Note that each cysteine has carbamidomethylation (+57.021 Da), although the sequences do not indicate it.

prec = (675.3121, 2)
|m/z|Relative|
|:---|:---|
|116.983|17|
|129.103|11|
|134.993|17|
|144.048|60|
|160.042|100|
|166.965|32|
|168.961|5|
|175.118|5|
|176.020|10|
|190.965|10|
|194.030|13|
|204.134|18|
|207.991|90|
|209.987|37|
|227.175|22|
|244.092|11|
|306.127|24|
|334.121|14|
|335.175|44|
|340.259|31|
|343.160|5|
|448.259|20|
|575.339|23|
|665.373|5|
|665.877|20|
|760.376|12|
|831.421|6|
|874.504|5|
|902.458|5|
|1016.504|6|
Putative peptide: M[+15.9949]WNAAGELQDAK
Certainty: fairly confident, 90%
Next best: none found
Modifications: oxidation on M1
Elemental formula: C57H88N16O20S
Calculated monoisotopic mass: 1348.6082 Da
Cleavages seen: 4 of 11
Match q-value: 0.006
From protein: Isocitrate dehydrogenase [NADP] (idh, Q88FS1)
Position in protein: 364-375
Measured neutral mass: 1348.610 Da
Order not shown by the fragments: M1-W2, G6-K12
Fragment annotation:
ion	m/z
y1-H2O	129.103
a2	306.127
b2	334.121
y7	760.376
y8	831.421
y9	902.458
y10	1016.504

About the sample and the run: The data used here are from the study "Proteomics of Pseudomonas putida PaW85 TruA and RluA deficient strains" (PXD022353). Sample source (organism): Pseudomonas putida KT2440. The sample: strain: PaW85 (KT2440 isogenic); material: whole cells; genotype: truA deletion; medium: M9 glucose + casamino acids; time: mid-log phase. For digestion, trypsin was used. Instrument for these spectra: LTQ Orbitrap XL.